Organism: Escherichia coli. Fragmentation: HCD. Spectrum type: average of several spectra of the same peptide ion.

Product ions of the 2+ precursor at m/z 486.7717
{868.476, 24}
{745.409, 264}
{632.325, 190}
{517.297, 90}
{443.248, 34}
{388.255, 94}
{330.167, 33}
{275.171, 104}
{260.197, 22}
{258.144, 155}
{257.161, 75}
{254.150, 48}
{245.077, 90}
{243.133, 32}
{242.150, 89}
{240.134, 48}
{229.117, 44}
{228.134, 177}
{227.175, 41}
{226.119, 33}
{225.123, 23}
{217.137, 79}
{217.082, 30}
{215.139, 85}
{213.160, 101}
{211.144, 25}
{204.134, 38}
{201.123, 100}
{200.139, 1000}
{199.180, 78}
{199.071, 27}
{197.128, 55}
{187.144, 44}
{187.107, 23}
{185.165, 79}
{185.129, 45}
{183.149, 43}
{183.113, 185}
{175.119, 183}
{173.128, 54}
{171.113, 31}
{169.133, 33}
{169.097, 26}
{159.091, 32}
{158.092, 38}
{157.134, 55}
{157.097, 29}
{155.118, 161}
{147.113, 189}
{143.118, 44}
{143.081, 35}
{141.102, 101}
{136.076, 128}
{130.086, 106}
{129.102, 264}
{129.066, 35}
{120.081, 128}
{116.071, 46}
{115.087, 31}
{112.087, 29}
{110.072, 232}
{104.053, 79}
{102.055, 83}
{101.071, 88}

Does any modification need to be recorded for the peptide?
Yes - deamidation on N4.

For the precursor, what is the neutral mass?
971.529 Da, found by subtracting 1.00728 from the m/z and multiplying the difference by 2.

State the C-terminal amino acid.
Residue: lysine (K).

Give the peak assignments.
y_1 +K 147.113; y_2 +Q 275.171; y_3 +L 388.255; y_4 +E 517.297; y_5 +N[Deamidated] 632.325; y_6 +L 745.409; b_2 +NI 228.134; y_1-H2O 129.102; y_1-NH3 130.086; y_2-H2O 257.161; y_2-NH3 258.144; a_2 200.139; immonium Q 101.071; immonium E 102.055

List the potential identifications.
NILN[Deamidated]ELQK
Certainty: 99%

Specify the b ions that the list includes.
b2.

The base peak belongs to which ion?
The ion a_2 gives the peak at m/z 200.139; it corresponds to the first 2 residues (NI), charge 1+, minus CO.